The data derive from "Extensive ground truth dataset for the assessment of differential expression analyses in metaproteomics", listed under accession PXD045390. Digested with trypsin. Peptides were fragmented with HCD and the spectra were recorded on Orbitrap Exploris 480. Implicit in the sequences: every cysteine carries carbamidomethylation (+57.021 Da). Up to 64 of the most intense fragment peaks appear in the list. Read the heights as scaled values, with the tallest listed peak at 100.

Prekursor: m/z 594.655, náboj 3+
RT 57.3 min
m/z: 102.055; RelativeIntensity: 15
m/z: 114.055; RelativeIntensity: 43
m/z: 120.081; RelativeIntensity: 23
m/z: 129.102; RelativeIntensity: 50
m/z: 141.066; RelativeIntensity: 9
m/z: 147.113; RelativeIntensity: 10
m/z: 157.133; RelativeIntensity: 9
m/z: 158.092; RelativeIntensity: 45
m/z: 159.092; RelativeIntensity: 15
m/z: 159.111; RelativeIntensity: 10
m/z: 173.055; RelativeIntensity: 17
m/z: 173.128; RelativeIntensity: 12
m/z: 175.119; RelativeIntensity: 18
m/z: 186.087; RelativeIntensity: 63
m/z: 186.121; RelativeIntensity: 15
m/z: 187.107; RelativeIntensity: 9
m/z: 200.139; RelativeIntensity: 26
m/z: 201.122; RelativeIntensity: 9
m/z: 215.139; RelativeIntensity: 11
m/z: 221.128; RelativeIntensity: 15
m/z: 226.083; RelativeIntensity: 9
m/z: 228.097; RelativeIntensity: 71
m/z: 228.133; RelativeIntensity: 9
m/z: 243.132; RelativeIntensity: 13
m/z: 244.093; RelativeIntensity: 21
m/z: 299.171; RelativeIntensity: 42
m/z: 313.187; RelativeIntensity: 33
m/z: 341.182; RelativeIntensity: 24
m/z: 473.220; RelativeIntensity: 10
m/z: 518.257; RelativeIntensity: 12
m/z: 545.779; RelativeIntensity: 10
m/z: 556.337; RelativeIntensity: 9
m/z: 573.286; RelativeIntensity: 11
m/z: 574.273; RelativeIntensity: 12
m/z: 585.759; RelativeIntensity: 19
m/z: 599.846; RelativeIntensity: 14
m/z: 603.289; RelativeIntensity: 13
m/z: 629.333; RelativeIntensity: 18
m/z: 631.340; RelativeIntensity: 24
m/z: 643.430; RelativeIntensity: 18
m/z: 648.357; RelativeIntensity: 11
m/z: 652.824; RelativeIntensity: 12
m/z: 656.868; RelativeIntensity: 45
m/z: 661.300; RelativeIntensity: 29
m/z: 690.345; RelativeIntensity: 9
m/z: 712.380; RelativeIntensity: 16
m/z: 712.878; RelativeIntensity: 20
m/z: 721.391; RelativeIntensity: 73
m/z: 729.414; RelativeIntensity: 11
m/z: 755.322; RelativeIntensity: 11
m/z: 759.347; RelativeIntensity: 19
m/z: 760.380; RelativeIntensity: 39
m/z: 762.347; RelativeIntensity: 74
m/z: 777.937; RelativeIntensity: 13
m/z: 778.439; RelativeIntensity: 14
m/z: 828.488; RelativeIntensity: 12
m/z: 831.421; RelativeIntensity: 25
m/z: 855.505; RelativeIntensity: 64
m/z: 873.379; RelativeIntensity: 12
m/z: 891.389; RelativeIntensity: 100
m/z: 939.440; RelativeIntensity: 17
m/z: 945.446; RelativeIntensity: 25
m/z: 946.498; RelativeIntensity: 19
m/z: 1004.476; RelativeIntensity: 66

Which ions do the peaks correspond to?
147.113 y1 +K | 643.430 y6 | 855.505 y8 +PD | 556.337 y11^2 +AGK | 599.846 y12^2 +S | 656.868 y13^2 +N | 721.391 y14^2 +E | 777.937 y15^2 +I | 114.055 b1 +[Acetyl]-A | 228.097 b2 +N | 341.182 b3 +I | 129.102 y1-H2O | 648.357 y13-NH3^2 | 712.380 y14-H2O^2 | 712.878 y14-NH3^2 | 313.187 a3 | 244.093 int DAG | 102.055 immonium E | 778.439 y15^2 M+1

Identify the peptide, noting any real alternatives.
- [Acetyl]-ANIENSAGKPDAGLVRK	high, 99%

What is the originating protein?
Transmembrane component of a broad range amino acid ABC transporter (BraE, Q1MCU1, Rhizobium johnstonii), residues 2 to 18; the same sequence is also encoded elsewhere (other genes: 5).